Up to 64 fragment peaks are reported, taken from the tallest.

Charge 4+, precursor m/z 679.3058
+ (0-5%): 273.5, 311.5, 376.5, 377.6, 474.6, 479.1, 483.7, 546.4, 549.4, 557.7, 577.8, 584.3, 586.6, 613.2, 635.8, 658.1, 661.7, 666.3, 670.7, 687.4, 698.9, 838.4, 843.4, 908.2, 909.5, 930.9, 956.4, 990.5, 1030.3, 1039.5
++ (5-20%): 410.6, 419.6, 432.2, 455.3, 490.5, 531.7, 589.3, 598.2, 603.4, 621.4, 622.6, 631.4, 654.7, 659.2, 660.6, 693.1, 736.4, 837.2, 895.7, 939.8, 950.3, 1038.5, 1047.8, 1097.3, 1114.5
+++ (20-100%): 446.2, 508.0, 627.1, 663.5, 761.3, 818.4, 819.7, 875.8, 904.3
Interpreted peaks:
mz,ion
490.5,b2
508.0,y11^3
621.4,b3
627.1,y15^3
736.4,b4
761.3,y11^2
818.4,y12^2
875.8,y13^2
904.3,y14^2
939.8,y15^2
1047.8,y17^2
Rank 1: (+229.16)-M(+15.99)IMDTAGNDPYC(+57.02)FVEFHEHR
Estimated probability: 0.75
Could also be: (+229.16)-MIM(+15.99)DTAGNDPYC(+57.02)FVEFHEHR [0.20]
The site of the modification is ambiguous.
Source protein: Cytotoxic granule associated RNA binding protein TIA1 (TIA1, P31483)
Protein's organism: Homo sapiens
Precursor neutral mass: 2713.194 Da

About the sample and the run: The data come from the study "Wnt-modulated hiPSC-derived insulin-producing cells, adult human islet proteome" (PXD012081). Sample organism: Homo sapiens. Experimental condition: run type: fraction series; material: hiPSC-derived pancreatic endocrine cells and adult pancreatic islets (mixed in TMT pool); extract: basic pH reversed-phase peptide fraction. The peptides result from digestion with trypsin. Which instrument and fragmentation? Orbitrap Fusion and CID. Fragment m/z values are accurate only to about 0.5.